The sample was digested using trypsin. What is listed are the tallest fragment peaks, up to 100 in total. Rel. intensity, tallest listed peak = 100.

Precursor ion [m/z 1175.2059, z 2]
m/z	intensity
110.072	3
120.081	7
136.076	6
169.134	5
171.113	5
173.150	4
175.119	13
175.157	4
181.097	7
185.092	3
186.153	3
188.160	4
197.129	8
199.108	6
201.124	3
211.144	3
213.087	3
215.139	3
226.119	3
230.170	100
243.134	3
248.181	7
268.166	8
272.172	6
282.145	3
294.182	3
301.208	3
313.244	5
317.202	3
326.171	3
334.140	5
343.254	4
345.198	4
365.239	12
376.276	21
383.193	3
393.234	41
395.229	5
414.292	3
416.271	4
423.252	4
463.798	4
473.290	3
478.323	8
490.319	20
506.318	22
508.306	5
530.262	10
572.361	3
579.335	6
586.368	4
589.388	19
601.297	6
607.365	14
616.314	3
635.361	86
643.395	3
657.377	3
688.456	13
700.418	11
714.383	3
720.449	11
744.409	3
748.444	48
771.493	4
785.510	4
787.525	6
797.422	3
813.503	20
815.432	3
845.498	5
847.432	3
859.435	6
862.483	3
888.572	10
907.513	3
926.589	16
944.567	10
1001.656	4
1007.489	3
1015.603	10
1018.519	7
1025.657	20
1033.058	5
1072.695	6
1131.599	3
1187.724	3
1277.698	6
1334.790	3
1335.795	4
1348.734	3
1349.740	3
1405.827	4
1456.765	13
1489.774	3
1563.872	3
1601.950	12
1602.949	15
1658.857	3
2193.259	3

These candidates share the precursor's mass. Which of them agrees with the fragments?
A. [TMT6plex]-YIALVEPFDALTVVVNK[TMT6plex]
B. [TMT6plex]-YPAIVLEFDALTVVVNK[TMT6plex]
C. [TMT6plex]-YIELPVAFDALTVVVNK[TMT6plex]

Which one? C, [TMT6plex]-YIELPVAFDALTVVVNK[TMT6plex].

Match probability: 0.90
Peak identities:
m/z 120.081: immonium F
m/z 136.076: immonium Y
m/z 169.134: int PV-CO
m/z 171.113: int VA
m/z 197.129: int PV
m/z 201.124: int TV
m/z 211.144: int LP
m/z 215.139: int LT
m/z 230.170: cleaved tag
m/z 243.134: int IE
m/z 268.166: int PVA
m/z 334.140: int AFD
m/z 365.239: a1
m/z 376.276: y1
m/z 393.234: b1
m/z 473.290: y2-NH3
m/z 478.323: a2
m/z 490.319: y2
m/z 506.318: b2
m/z 530.262: int PVAFD
m/z 572.361: y3-NH3
m/z 589.388: y3
m/z 601.297: int PVAFDA
m/z 607.365: a3
m/z 635.361: b3
m/z 688.456: y4
m/z 720.449: a4
m/z 748.444: b4
m/z 787.525: y5
m/z 845.498: b5
m/z 888.572: y6
m/z 944.567: b6
m/z 1001.656: y7
m/z 1015.603: b7
m/z 1072.695: y8
m/z 1187.724: y9
m/z 1277.698: b9
m/z 1334.790: y10
m/z 1335.795: y10 13C
m/z 1348.734: b10
m/z 1349.740: b10 13C
m/z 1405.827: y11
m/z 1601.950: y13
m/z 1602.949: y13 13C